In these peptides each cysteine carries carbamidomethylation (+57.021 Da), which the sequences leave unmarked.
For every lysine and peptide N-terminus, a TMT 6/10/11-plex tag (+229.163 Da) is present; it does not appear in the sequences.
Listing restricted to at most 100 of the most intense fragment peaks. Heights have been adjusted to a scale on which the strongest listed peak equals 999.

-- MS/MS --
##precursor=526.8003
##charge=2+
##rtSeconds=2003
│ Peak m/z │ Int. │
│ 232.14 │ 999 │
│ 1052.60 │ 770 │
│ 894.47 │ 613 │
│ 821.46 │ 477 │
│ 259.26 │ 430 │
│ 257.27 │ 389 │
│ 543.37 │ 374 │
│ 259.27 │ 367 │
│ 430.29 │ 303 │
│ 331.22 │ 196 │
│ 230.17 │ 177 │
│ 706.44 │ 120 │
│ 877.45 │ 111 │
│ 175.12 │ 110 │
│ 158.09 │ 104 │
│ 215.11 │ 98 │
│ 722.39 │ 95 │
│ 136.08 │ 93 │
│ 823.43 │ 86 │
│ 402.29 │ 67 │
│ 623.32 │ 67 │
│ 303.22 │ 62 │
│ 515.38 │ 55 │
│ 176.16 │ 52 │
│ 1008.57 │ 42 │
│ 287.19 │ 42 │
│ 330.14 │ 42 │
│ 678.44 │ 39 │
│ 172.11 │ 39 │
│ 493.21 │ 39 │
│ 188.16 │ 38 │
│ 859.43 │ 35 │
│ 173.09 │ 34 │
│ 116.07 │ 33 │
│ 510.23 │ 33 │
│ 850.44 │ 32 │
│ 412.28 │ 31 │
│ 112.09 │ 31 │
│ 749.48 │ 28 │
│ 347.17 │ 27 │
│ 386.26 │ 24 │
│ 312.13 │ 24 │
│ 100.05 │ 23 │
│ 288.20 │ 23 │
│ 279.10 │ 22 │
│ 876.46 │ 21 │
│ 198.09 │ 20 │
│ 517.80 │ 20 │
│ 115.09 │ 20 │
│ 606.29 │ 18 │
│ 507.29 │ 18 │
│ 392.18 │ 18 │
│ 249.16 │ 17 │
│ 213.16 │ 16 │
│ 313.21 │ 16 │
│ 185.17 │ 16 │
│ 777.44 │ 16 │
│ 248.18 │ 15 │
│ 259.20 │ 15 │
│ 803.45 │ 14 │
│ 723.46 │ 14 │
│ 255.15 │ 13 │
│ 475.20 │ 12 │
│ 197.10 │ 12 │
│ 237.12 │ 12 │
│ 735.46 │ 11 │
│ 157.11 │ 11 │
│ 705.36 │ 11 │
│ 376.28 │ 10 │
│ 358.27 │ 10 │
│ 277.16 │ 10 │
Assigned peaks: {"112.09": "imm. R-NH3", "136.08": "imm. Y", "157.11": "y1-H2O", "158.09": "y1-NH3", "175.12": "y1", "185.17": "int(VL-CO)", "213.16": "int(VL)", "215.11": "y2-NH3", "230.17": "tag ion", "232.14": "y2", "249.16": "int(LY-CO)", "277.16": "int(LY)", "279.10": "int(YD)", "303.22": "a1", "330.14": "y3-NH3", "331.22": "b1", "347.17": "y3", "392.18": "int(LYD)", "402.29": "a2", "412.28": "b2-H2O", "430.29": "b2", "493.21": "y4-NH3", "510.23": "y4", "515.38": "a3", "517.80": "precursor-H2O++", "543.37": "b3", "606.29": "y5-NH3", "623.32": "y5", "678.44": "a4", "705.36": "y6-NH3", "706.44": "b4", "722.39": "y6", "803.45": "b5-H2O", "821.46": "b5", "1052.60": "precursor"}
Assignment: TVLYDGR (99%)
PTMs: only the fixed ones
Share of listed intensity explained: 63%
Cleavages seen: 6 of 6
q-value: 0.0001
Protein match: DNA-directed RNA polymerase subunit beta (rpoB, P37870)
Residues: 1015-1021
Organism: Bacillus subtilis
Order not fixed by the main ion series: none

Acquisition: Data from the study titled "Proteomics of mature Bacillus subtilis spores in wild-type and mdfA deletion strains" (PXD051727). Biological source: Bacillus subtilis PY79. Proteolysis: trypsin. The spectra were recorded on Orbitrap Fusion.